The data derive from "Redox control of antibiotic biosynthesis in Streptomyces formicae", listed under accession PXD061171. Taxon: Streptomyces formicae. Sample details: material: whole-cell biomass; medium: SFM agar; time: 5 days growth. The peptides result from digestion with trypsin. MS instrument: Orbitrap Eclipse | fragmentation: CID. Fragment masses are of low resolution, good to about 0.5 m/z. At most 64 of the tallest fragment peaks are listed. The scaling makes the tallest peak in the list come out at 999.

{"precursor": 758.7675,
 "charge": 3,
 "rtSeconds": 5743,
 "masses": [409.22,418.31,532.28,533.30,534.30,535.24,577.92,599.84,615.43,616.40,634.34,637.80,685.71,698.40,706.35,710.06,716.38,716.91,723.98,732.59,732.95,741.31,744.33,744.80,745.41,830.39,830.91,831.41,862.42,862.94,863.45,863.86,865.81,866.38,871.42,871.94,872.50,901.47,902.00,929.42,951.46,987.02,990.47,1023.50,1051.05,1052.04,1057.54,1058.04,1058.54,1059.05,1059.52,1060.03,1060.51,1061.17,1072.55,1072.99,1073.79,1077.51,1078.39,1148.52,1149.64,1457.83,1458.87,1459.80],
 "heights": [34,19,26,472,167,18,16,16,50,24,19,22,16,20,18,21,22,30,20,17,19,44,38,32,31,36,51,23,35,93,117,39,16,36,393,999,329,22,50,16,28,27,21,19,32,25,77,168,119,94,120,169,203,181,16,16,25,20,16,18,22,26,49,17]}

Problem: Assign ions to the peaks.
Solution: 409.22 is b4^2 | 533.30 is b2 | 534.30 is b2 13C | 716.38 is b10^2 | 744.33 is y8 | 830.39 is b12^2 | 862.42 is y17-H2O^2 | 871.94 is y17^2 | 901.47 is b14^2 | 990.47 is y10 | 1059.52 is y11-H2O | 1060.51 is y11-NH3 | 1077.51 is y11 | 1078.39 is y11 13C | 1457.83 is y15

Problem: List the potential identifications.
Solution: (+304.21)-LDQRPLVASFVEAAVAAGR (almost certain)

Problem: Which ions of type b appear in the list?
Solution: b2, b4, b10, b12 and b14.

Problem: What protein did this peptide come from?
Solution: Chromosome initiation inhibitor (KY5_7308c, A0A291QLD7), residues 265 to 283.